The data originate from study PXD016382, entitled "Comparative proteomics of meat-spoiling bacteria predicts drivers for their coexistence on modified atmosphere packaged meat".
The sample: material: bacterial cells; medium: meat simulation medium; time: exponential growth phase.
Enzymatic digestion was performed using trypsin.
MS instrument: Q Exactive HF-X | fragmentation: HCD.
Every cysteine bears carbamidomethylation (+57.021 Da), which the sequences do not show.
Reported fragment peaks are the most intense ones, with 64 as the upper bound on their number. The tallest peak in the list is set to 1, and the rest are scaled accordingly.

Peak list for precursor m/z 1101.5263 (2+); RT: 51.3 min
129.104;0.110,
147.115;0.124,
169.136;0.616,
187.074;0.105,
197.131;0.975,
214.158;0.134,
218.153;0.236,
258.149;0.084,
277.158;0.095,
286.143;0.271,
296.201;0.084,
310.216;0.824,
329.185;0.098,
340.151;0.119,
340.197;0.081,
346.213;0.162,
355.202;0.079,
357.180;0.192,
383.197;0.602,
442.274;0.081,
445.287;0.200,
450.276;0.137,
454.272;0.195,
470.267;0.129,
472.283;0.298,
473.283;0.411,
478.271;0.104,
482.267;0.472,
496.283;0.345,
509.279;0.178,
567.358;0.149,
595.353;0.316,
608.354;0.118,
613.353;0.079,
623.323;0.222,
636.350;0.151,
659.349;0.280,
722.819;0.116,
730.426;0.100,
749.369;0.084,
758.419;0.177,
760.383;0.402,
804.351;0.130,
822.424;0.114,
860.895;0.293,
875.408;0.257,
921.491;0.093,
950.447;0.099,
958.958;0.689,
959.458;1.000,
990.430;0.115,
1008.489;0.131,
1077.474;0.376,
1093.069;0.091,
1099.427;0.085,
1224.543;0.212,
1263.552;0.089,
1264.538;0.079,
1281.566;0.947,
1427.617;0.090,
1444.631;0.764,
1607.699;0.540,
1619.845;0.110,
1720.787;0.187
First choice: ADVPVLYYGFSDDHNYQAK (almost certain)
Modifications: none
Molecular formula: C101H140N24O32
Calculated mass: 2201.0065 Da
Precursor mass error: +14.3 ppm
Protein: UDP-N-acetylmuramate--L-alanine ligase (murC, A0AAW9K8G0)
Residues whose order the peaks leave open: A1-D2, S11-D12
Explained peaks: 129.104 (y1-H2O); 147.115 (y1); 169.136 (internal VP-CO); 187.074 (b2); 197.131 (internal VP); 218.153 (y2); 258.149 (a3); 277.158 (internal LY); 286.143 (b3); 296.201 (internal VPV); 310.216 (internal PVL); 329.185 (y3-NH3); 346.213 (y3); 355.202 (a4); 383.197 (b4); 454.272 (a5); 473.283 (internal PVLY); 482.267 (b5); 509.279 (y4); 567.358 (a6); 595.353 (b6); 623.323 (y5); 636.350 (internal PVLYY); 722.819 (y12^2+); 730.426 (a7); 758.419 (b7); 760.383 (y6); 804.351 (y13^2+); 860.895 (y14^2+); 875.408 (y7); 921.491 (b8); 950.447 (y16-NH3^2+); 958.958 (y16^2+); 959.458 (y16^2+ isotope); 1008.489 (y17^2+); 1077.474 (y9); 1224.543 (y10); 1263.552 (y11-H2O); 1264.538 (y11-NH3); 1281.566 (y11); 1427.617 (y12-NH3); 1444.631 (y12); 1607.699 (y13); 1720.787 (y14)